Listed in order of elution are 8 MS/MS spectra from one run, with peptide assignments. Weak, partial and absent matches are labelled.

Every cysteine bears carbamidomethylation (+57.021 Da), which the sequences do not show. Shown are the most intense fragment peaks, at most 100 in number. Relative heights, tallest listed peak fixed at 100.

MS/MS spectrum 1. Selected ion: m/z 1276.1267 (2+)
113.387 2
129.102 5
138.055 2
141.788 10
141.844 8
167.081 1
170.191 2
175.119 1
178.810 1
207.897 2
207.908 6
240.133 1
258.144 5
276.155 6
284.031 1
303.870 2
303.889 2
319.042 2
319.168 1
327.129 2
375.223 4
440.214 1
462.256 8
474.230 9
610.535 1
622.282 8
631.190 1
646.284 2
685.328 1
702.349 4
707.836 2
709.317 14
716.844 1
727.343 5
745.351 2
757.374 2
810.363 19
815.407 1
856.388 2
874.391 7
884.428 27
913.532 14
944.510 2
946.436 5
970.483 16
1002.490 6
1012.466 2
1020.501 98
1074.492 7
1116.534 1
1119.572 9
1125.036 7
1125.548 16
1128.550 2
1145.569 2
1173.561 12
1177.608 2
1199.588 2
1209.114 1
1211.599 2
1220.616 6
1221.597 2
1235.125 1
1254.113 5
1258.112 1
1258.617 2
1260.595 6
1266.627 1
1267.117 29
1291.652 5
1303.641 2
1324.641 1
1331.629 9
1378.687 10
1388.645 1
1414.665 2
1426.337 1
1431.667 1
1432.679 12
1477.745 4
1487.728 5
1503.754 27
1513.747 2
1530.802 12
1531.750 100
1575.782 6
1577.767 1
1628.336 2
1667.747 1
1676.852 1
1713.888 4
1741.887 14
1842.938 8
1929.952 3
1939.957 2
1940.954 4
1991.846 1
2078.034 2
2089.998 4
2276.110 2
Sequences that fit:
1. ETSRPNW[Trp->Kynurenin]AQVSATVPITSCSVEK: strong, 90%
Share of listed intensity explained: 69%
Precursor neutral mass: 2550.239 Da
Order not shown by the fragments: T2-R4, P5-N6, P15-I16, E22-K23
Peak labels: 276.155 is y2 +EK, 375.223 is y3 +V, 462.256 is y4 +S, 622.282 is y5 +C, 709.317 is y6 +S, 810.363 is y7 +T, 1020.501 is y9 +PI, 1119.572 is y10 +V, 1220.616 is y11 +T, 1291.652 is y12 +A, 1378.687 is y13 +S, 1477.745 is y14 +V, 1676.852 is y16 +AQ, 2078.034 is y19 +PNW[Trp->Kynurenin], 1211.599 is y22++ +TSR, 474.230 is b4, 685.328 is b6 +PN, 946.436 is b8 +W[Trp->Kynurenin]A, 1074.492 is b9 +Q, 1173.561 is b10 +V, 1260.595 is b11 +S, 1331.629 is b12 +A, 1432.679 is b13 +T, 716.844 is b13++, 1531.750 is b14 +V, 1741.887 is b16 +PI, 1842.938 is b17 +T, 1929.952 is b18 +S, 2089.998 is b19 +C, 2276.110 is b21 +SV, 129.102 is y1-H2O, 258.144 is y2-H2O, 1002.490 is y9-H2O, 1414.665 is b13-H2O, 707.836 is b13-H2O++, 1513.747 is b14-H2O, 757.374 is b14-H2O++, 1145.569 is a10, 1303.641 is a12, 1503.754 is a14, 1713.888 is a16, 1267.117 is precursor-H2O++, 646.284 is internal PITSCS

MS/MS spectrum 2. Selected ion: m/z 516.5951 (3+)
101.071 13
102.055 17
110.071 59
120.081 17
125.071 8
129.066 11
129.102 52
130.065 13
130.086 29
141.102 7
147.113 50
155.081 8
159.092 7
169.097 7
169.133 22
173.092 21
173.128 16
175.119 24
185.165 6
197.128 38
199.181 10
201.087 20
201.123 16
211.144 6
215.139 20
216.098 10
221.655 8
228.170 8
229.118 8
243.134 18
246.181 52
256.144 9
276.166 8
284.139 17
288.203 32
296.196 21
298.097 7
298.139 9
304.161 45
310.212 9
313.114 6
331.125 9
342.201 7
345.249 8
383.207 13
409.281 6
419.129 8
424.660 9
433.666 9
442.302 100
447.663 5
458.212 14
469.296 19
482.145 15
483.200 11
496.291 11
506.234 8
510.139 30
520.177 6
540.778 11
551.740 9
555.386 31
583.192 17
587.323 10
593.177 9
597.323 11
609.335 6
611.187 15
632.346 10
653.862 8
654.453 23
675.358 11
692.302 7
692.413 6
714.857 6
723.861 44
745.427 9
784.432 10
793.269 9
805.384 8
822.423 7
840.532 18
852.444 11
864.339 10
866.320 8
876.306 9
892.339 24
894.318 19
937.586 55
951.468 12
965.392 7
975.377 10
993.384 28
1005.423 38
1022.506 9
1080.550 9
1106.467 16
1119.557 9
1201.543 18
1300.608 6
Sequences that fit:
1. TD[Dehydrated]DCHPWVLPVVK: moderate, 75%
2. TDD[Dehydrated]CHPWVLPVVK: very weak, 10%
3. other: very weak, 15%
Precursor neutral mass: 1546.763 Da
Peak labels (first sequence): 147.113 is y1 +K, 246.181 is y2 +V, 345.249 is y3 +V, 173.128 is y3++, 442.302 is y4 +P, 221.655 is y4++, 555.386 is y5 +L, 654.453 is y6 +V, 840.532 is y7 +W, 937.586 is y8 +P, 469.296 is y8++, 675.358 is y11++ +DCH, 723.861 is y12++ +D[Dehydrated], 611.187 is b5, 894.318 is b7 +PW, 447.663 is b7++, 993.384 is b8 +V, 1106.467 is b9 +L, 129.102 is y1-H2O, 130.086 is y1-NH3, 228.170 is y2-H2O, 714.857 is y12-H2O++, 593.177 is b5-H2O, 876.306 is b7-H2O, 975.377 is b8-H2O, 583.192 is a5, 866.320 is a7, 965.392 is a8, 296.196 is internal PVV, 310.212 is internal VLP, 383.207 is internal PWV, 409.281 is internal VLPV, 496.291 is internal PWVL, 510.139 is internal D[Dehydrated]DCH, 692.413 is internal PWVLPV, 110.071 is immonium H, 159.092 is immonium W

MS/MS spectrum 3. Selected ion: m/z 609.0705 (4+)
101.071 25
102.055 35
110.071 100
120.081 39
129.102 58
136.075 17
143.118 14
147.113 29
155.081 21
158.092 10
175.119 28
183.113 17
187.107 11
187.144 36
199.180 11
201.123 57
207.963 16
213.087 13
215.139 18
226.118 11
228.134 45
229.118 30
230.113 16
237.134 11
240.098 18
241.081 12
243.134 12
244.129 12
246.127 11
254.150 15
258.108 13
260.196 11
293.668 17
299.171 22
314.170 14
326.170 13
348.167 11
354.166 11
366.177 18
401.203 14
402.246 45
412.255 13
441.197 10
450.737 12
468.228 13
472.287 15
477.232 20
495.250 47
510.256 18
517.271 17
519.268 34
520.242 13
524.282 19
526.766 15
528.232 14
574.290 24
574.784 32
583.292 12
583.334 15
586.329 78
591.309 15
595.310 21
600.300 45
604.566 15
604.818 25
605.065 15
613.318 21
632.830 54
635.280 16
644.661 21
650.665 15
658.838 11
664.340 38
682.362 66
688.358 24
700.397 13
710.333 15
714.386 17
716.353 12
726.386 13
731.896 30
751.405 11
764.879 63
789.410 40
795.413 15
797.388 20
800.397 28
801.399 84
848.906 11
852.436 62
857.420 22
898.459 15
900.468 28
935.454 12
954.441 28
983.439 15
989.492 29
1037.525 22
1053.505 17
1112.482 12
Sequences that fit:
1. QEILEN[Deamidated]KDVVVQHVHFDGLGR: strong, 85%
2. QEILENKDVVVQHVHFDGLGR with an M+1 precursor: very weak, 5%
Share of listed intensity explained: 51%
Precursor neutral mass: 2432.253 Da
Order not shown by the fragments: Q1-E2, N6-K7, G18-G20
Peak labels (first sequence): 175.119 is y1 +R, 402.246 is y4 +GLG, 517.271 is y5 +D, 664.340 is y6 +F, 801.399 is y7 +H, 401.203 is y7++, 900.468 is y8 +V, 450.737 is y8++, 1037.525 is y9 +H, 519.268 is y9++, 583.292 is y10++ +Q, 632.830 is y11++ +V, 682.362 is y12++ +V, 731.896 is y13++ +V, 789.410 is y14++ +D, 650.665 is y17+++ +EN[Deamidated]K, 688.358 is y18+++ +L, 258.108 is b2 +QE, 613.318 is b5 +ILE, 158.092 is y1-NH3, 510.256 is y9-H2O++, 574.290 is y10-H2O++, 574.784 is y10-NH3++, 240.098 is b2-H2O, 241.081 is b2-NH3, 354.166 is b3-NH3, 595.310 is b5-H2O, 710.333 is b6-H2O, 954.441 is b8-NH3, 477.232 is b8-H2O++, 1053.505 is b9-NH3, 526.766 is b9-H2O++, 101.071 is a1, 230.113 is a2, 604.566 is precursor-H2O++++, 215.139 is internal EI-CO, 228.134 is internal VQ, 237.134 is internal HV, 243.134 is internal EI, 244.129 is internal N[Deamidated]K, 314.170 is internal DVV, 102.055 is immonium E, 110.071 is immonium H, 120.081 is immonium F, 604.818 is precursor-H2O++++ isotope, 605.065 is precursor-H2O++++ 2nd isotope

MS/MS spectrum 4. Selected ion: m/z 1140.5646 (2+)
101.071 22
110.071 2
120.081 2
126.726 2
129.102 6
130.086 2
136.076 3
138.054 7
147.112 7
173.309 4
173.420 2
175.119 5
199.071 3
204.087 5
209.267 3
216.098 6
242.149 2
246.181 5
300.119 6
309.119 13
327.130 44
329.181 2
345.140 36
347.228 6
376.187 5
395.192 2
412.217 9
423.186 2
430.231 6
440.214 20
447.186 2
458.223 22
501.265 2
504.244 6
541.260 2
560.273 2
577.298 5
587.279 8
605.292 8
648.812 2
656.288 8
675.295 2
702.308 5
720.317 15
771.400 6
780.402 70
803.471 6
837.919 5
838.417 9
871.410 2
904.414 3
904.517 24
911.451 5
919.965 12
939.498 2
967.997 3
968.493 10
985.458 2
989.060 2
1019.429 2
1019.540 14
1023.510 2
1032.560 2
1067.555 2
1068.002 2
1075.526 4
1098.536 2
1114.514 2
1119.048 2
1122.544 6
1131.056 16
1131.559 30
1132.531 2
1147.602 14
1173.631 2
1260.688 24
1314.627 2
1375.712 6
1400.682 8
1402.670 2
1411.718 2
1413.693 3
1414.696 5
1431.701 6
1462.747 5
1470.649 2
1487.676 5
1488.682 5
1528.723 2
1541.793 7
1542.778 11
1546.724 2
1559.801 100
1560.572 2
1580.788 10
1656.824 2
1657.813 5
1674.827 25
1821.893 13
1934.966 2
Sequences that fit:
1. ESQLFDPSDLQDTSNRVTVK with an M+1 precursor: very strong, 99%
Share of listed intensity explained: 80%
Precursor neutral mass: 2279.115 Da (M+1 peak)
Order not shown by the fragments: E1-Q3, S14-V17
Peak labels: 147.112 is y1 +K, 246.181 is y2 +V, 347.228 is y3 +T, 803.471 is y7, 904.517 is y8 +T, 1019.540 is y9 +D, 1147.602 is y10 +Q, 1260.688 is y11 +L, 1375.712 is y12 +D, 1462.747 is y13 +S, 1559.801 is y14 +P, 780.402 is y14++, 1674.827 is y15 +D, 837.919 is y15++, 1821.893 is y16 +F, 911.451 is y16++, 1934.966 is y17 +L, 967.997 is y17++, 345.140 is b3 +ESQ, 458.223 is b4 +L, 605.292 is b5 +F, 720.317 is b6 +D, 1019.429 is b9 +PSD, 129.102 is y1-H2O, 130.086 is y1-NH3, 1541.793 is y14-H2O, 1542.778 is y14-NH3, 771.400 is y14-H2O++, 1656.824 is y15-H2O, 1657.813 is y15-NH3, 1023.510 is y18-NH3++, 199.071 is b2-H2O, 327.130 is b3-H2O, 440.214 is b4-H2O, 587.279 is b5-H2O, 702.308 is b6-H2O, 430.231 is a4, 577.298 is a5, 1131.056 is precursor-H2O++, 216.098 is internal SQ, 242.149 is internal QL, 300.119 is internal DPS, 329.181 is internal SQL, 376.187 is internal LFD, 447.186 is internal FDPS, 504.244 is internal QLFD, 541.260 is internal PSDLQ, 656.288 is internal PSDLQD, 101.071 is immonium Q, 120.081 is immonium F, 838.417 is y15++ isotope, 968.493 is y17++ isotope, 1131.559 is precursor-H2O++ isotope

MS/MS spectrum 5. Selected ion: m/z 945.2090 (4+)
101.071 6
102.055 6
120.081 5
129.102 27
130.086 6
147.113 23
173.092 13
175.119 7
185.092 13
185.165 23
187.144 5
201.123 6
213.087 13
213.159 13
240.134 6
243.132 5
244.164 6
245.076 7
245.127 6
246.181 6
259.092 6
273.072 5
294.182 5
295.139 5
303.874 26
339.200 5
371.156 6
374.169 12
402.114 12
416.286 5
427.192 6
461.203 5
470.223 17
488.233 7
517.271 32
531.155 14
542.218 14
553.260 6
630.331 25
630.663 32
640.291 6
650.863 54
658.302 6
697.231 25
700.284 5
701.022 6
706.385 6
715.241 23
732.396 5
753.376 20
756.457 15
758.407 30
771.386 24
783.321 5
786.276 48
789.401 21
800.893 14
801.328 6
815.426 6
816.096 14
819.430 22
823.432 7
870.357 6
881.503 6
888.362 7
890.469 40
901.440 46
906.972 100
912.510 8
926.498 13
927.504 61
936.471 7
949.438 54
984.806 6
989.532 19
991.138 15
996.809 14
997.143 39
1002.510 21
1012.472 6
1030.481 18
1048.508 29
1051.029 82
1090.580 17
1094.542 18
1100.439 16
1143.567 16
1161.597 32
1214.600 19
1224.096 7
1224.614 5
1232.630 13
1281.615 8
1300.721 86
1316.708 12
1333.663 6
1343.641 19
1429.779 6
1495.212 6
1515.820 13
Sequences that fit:
1. TAESVTSLPSQNN[Deamidated]GTTSPDPFESQPLTVASSKPSSAR with an M+1 precursor: strong, 85%
2. other: very weak, 15%
Share of listed intensity explained: 43%
Precursor neutral mass: 3776.807 Da (M+1 peak)
Order not shown by the fragments: T1-A2, E3-V5, T6-L8, P9-N12, G14-T16, P20-E22, S23-Q24, P25-L26, S31-K32, P33-A36
Peak labels: 175.119 is y1 +R, 517.271 is y5, 732.396 is y7 +SK, 819.430 is y8 +S, 890.469 is y9 +A, 989.532 is y10 +V, 1090.580 is y11 +T, 1300.721 is y13 +PL, 650.863 is y13++, 1515.820 is y15 +SQ, 758.407 is y15++, 630.331 is y18+++ +PFE, 1002.510 is y19++ +D, 1051.029 is y20++ +P, 701.022 is y20+++, 1094.542 is y21++ +S, 1224.096 is y24++ +GTT, 1281.615 is y25++ +N[Deamidated], 996.809 is y29+++, 173.092 is b2 +TA, 488.233 is b5 +ESV, 789.401 is b8 +TSL, 706.385 is y14-NH3++, 936.471 is y18-NH3++, 371.156 is b4-H2O, 470.223 is b5-H2O, 658.302 is b7-H2O, 771.386 is b8-H2O, 339.200 is internal QPL, 374.169 is internal PFE, 427.192 is internal PSQN, 461.203 is internal PFES, 542.218 is internal PSQNN[Deamidated], 101.071 is immonium Q, 102.055 is immonium E, 120.081 is immonium F, 630.663 is y18+++ isotope, 997.143 is y29+++ isotope

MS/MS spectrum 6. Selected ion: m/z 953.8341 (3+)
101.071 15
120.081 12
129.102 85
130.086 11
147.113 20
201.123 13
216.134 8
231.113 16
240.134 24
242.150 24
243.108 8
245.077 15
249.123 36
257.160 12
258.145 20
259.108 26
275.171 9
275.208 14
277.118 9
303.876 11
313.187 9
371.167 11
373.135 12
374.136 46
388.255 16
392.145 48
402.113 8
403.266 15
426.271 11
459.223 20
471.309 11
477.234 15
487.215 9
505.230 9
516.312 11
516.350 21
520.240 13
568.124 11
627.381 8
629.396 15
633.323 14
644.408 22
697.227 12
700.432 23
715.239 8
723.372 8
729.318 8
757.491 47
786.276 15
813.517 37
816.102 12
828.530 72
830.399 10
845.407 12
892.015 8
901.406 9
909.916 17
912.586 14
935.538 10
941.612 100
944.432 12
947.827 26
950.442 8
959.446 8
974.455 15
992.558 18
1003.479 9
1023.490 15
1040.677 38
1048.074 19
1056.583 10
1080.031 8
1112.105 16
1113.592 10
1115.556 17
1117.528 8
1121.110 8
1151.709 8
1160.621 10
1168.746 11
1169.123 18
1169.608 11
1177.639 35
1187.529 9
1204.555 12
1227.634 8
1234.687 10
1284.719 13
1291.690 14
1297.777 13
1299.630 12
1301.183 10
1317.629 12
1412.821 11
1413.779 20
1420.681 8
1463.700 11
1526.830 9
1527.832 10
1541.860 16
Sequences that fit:
1. EFDINQQNSKIEDEQVLALQLQKK with an M+1 precursor: strong, 90%
Share of listed intensity explained: 66%
Precursor neutral mass: 2858.480 Da (M+1 peak)
Order not shown by the fragments: E1-F2, N5-Q6
Peak labels: 147.113 is y1 +K, 275.208 is y2 +K, 403.266 is y3 +Q, 516.350 is y4 +L, 644.408 is y5 +Q, 757.491 is y6 +L, 828.530 is y7 +A, 941.612 is y8 +L, 471.309 is y8++, 1040.677 is y9 +V, 1168.746 is y10 +Q, 1297.777 is y11 +E, 1412.821 is y12 +D, 1541.860 is y13 +E, 892.015 is y15++ +KI, 935.538 is y16++ +S, 992.558 is y17++ +N, 1056.583 is y18++ +Q, 1177.639 is y20++ +NQ, 1291.690 is y22++ +DI, 277.118 is b2 +EF, 392.145 is b3 +D, 505.230 is b4 +I, 1204.555 is b10, 1317.629 is b11 +I, 909.916 is b15++, 959.446 is b16++ +V, 129.102 is y1-H2O, 130.086 is y1-NH3, 627.381 is y5-NH3, 1151.709 is y10-NH3, 1048.074 is y18-NH3++, 1112.105 is y19-NH3++, 1169.123 is y20-NH3++, 259.108 is b2-H2O, 374.136 is b3-H2O, 487.215 is b4-H2O, 729.318 is b6-H2O, 1187.529 is b10-NH3, 1299.630 is b11-H2O, 901.406 is b15-NH3++, 950.442 is b16-H2O++, 249.123 is a2, 477.234 is a4, 947.827 is precursor-NH3+++, 216.134 is internal SK, 242.150 is internal LQ, 243.108 is internal NQ, 245.077 is internal ED, 257.160 is internal QK, 313.187 is internal ALQ, 371.167 is internal NQQ, 373.135 is internal DEQ, 426.271 is internal LALQ, 101.071 is immonium Q, 120.081 is immonium F

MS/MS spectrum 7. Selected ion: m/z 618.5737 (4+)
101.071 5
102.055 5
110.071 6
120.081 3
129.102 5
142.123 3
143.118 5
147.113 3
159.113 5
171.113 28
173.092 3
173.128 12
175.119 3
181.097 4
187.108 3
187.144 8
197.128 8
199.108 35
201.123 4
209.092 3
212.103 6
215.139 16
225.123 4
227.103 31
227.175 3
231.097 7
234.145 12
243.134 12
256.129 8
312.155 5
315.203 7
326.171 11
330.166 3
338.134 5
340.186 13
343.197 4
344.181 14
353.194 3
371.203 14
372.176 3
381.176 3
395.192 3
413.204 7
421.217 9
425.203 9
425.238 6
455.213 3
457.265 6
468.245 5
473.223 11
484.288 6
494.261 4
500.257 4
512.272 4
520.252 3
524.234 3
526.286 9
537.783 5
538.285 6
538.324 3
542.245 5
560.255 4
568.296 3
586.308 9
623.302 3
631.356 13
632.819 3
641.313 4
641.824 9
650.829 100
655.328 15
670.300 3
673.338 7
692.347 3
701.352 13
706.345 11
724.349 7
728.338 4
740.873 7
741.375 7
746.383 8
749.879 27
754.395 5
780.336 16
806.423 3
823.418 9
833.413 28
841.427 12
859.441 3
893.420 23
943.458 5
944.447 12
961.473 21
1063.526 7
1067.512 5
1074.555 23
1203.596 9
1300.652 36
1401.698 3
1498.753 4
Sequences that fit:
1. ITELESVSLPTPEIQSDFLHSK with an M+1 precursor: very strong, 99%
Share of listed intensity explained: 78%
Precursor neutral mass: 2470.266 Da (M+1 peak)
Order not shown by the fragments: I1-T2, V7-S8
Peak labels: 147.113 is y1 +K, 234.145 is y2 +S, 371.203 is y3 +H, 484.288 is y4 +L, 631.356 is y5 +F, 746.383 is y6 +D, 833.413 is y7 +S, 961.473 is y8 +Q, 1074.555 is y9 +I, 537.783 is y9++, 1203.596 is y10 +E, 1300.652 is y11 +P, 650.829 is y11++, 1401.698 is y12 +T, 701.352 is y12++, 1498.753 is y13 +P, 749.879 is y13++, 500.257 is y13+++, 806.423 is y14++ +L, 215.139 is b2 +IT, 344.181 is b3 +E, 457.265 is b4 +L, 586.308 is b5 +E, 673.338 is b6 +S, 859.441 is b8 +VS, 129.102 is y1-H2O, 353.194 is y3-H2O, 943.458 is y8-H2O, 944.447 is y8-NH3, 641.824 is y11-H2O++, 692.347 is y12-H2O++, 740.873 is y13-H2O++, 197.128 is b2-H2O, 326.171 is b3-H2O, 568.296 is b5-H2O, 655.328 is b6-H2O, 754.395 is b7-H2O, 841.427 is b8-H2O, 187.144 is a2, 159.113 is internal SV-CO, 171.113 is internal PT-CO, 173.128 is internal SL-CO, 181.097 is internal PT-H2O, 187.108 is internal SV, 199.108 is internal PT, 201.123 is internal SL, 209.092 is internal PE-H2O, 225.123 is internal EL-H2O, 227.103 is internal PE, 231.097 is internal TE, 243.134 is internal EL, 312.155 is internal LES-H2O, 330.166 is internal LES, 340.186 is internal PEI, 372.176 is internal ELE, 425.203 is internal PTPE, 468.245 is internal PEIQ, 473.223 is internal TELE, 538.285 is internal PTPEI, 670.300 is internal PEIQSD, 101.071 is immonium Q, 102.055 is immonium E, 110.071 is immonium H, 120.081 is immonium F, 741.375 is y13-H2O++ isotope

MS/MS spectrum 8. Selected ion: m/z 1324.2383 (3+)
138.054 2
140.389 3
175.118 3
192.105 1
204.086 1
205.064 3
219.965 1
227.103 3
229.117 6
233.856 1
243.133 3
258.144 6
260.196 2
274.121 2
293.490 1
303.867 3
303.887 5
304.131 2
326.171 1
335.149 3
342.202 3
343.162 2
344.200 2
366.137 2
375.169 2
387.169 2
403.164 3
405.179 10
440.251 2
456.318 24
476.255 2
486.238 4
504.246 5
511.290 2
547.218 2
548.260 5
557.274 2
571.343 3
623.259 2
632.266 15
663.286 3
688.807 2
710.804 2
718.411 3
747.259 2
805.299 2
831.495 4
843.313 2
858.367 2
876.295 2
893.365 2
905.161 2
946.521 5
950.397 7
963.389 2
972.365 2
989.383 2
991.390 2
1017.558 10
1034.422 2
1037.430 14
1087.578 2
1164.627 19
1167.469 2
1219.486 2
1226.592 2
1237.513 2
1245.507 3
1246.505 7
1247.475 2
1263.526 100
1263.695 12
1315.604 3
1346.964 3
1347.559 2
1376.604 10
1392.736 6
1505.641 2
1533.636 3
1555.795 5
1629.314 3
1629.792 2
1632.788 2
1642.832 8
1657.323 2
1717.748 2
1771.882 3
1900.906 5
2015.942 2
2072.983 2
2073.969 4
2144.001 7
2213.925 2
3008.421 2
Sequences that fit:
1. DLIETCCAAGQQWAIDNDECLEIPESGTEDNVCR with an M+2 precursor: strong, 85%
2. other: very weak, 15%
Share of listed intensity explained: 46%
Precursor neutral mass: 3969.693 Da (M+2 peak)
Order not shown by the fragments: D1-L2, E4-A8, G10-Q12, A14-I15, D16-L21, P24-E25, T28-E29, N31-V32
Peak labels: 175.118 is y1 +R, 335.149 is y2 +C, 548.260 is y4 +NV, 663.286 is y5 +D, 893.365 is y7 +TE, 950.397 is y8 +G, 1037.430 is y9 +S, 1263.526 is y11 +PE, 632.266 is y11++, 1376.604 is y12 +I, 688.807 is y12++, 1505.641 is y13 +E, 229.117 is b2 +DL, 342.202 is b3 +I, 963.389 is b8, 1034.422 is b9 +A, 1347.559 is b12 +GQQ, 1533.636 is b13 +W, 1717.748 is b15 +AI, 1245.507 is y11-H2O, 1246.505 is y11-NH3, 623.259 is y11-H2O++, 227.103 is internal PE, 243.133 is internal IE, 274.121 is internal CL, 343.162 is internal IDN, 403.164 is internal ECL

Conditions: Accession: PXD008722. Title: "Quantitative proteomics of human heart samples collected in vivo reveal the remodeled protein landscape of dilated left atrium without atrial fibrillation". Material from Homo sapiens was analysed. Sample details: material: right atrium biopsy; clinical group: mitral valve regurgitation; fraction: 10. enzyme=trypsin. For these measurements the instrument was Q Exactive and fragmentation was done by HCD.